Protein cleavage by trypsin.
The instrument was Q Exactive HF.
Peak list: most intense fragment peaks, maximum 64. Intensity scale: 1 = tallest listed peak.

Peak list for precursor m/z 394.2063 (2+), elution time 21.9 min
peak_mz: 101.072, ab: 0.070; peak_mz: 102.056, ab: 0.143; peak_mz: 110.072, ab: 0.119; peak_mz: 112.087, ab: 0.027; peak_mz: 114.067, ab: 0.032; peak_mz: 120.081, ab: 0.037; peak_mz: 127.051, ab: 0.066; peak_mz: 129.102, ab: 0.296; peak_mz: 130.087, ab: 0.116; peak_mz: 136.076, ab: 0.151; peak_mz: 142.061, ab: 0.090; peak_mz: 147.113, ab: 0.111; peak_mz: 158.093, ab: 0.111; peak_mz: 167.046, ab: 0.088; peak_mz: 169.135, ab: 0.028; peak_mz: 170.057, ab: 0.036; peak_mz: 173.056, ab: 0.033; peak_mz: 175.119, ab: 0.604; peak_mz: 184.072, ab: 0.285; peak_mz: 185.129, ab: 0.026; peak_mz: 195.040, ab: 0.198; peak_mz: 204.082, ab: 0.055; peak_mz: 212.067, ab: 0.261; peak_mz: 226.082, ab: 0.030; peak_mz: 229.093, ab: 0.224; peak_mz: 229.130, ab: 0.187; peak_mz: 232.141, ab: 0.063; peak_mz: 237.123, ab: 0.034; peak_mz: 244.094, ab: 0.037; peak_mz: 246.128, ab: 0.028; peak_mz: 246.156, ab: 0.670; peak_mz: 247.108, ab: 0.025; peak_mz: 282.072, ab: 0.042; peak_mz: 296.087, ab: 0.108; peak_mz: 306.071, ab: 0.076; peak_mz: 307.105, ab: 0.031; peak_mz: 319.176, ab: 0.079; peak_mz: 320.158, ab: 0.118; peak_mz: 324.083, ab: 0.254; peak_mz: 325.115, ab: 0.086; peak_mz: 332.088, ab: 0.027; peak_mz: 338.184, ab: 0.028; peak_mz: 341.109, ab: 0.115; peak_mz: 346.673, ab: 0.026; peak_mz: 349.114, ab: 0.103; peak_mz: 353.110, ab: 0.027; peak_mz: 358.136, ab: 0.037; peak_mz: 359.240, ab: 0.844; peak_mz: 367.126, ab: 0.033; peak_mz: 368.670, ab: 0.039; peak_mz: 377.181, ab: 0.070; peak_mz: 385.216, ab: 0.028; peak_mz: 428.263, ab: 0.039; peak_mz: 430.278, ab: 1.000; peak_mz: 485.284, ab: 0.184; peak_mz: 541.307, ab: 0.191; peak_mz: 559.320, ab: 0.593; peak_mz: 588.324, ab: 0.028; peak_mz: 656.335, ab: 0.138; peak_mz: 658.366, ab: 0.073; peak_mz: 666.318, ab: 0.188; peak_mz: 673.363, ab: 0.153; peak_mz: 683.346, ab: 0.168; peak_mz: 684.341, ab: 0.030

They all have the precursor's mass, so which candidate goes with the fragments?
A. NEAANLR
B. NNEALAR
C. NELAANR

The answer is B.

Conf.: almost certain
Fragment annotation: 175.119 (y1); 246.156 (y2); 359.240 (y3); 430.278 (y4); 559.320 (y5); 673.363 (y6); 229.093 (b2); 358.136 (b3); 158.093 (y1-17); 229.130 (y2-17); 541.307 (y5-18); 656.335 (y6-17); 212.067 (b2-17); 341.109 (b3-17); 185.129 (int AL); 226.082 (int NE-18); 244.094 (int NE); 102.056 (imm(E)); 112.087 (imm(R-17))